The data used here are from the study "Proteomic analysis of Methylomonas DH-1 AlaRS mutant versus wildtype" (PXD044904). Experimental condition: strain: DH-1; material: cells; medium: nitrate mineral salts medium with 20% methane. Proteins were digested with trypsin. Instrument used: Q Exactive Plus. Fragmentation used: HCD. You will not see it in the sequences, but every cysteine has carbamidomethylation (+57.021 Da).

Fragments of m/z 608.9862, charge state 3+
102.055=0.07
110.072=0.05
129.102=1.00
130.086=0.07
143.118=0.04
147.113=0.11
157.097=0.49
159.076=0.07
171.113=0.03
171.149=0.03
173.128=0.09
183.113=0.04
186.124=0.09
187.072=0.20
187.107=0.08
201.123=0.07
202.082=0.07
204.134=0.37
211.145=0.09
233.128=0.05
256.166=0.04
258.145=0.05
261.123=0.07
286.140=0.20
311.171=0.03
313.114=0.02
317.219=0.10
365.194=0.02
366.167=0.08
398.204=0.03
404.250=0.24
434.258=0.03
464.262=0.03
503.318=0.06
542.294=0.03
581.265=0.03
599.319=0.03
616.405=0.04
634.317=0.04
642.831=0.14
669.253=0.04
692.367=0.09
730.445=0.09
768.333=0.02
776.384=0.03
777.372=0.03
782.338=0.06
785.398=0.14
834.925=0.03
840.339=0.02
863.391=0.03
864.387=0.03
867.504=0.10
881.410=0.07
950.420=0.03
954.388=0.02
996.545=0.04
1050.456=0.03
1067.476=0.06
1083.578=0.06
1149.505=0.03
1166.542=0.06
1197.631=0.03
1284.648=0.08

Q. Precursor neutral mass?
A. A neutral mass of 1823.937 Da follows from (m/z − 1.00728) × 3.

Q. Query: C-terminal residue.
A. Lysine (K)

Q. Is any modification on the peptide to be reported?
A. No, none.

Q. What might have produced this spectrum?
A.
1. GVVGEVSNSEHNLVSLGK	99%

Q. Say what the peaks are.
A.
| m/z | ion |
|---|---|
| 102.055 | imm. E |
| 110.072 | imm. H |
| 129.102 | a2 |
| 130.086 | y1-17 |
| 143.118 | int. LG-28 |
| 147.113 | y1 |
| 157.097 | b2 |
| 159.076 | int. GE-28 |
| 171.113 | int. LG |
| 173.128 | int. SL-28 |
| 183.113 | int. SL-18 |
| 186.124 | y2-18 |
| 187.072 | int. GE |
| 187.107 | y2-17 |
| 201.123 | int. SL |
| 202.082 | int. SN |
| 204.134 | y2 |
| 256.166 | b3 |
| 258.145 | int. SLG |
| 286.140 | int. VGE |
| 317.219 | y3 |
| 365.194 | int. HNL |
| 404.250 | y4 |
| 434.258 | y8(2+) |
| 464.262 | int. HNLV |
| 503.318 | y5 |
| 542.294 | y10(2+) |
| 599.319 | y11(2+) |
| 616.405 | y6 |
| 634.317 | y12-17(2+) |
| 642.831 | y12(2+) |
| 692.367 | y13(2+) |
| 730.445 | y7 |
| 776.384 | y15-18(2+) |
| 785.398 | y15(2+) |
| 834.925 | y16(2+) |
| 867.504 | y8 |
| 996.545 | y9 |
| 1083.578 | y10 |
| 1197.631 | y11 |
| 1284.648 | y12 |

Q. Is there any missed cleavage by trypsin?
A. None were missed.

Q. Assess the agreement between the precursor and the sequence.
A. Expected m/z 608.9865; deviation -0.5 ppm.

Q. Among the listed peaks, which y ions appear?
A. y1, y2, y3, y4, y5, y6, y7, y8, y9, y10, y11, y12, y13, y15 and y16.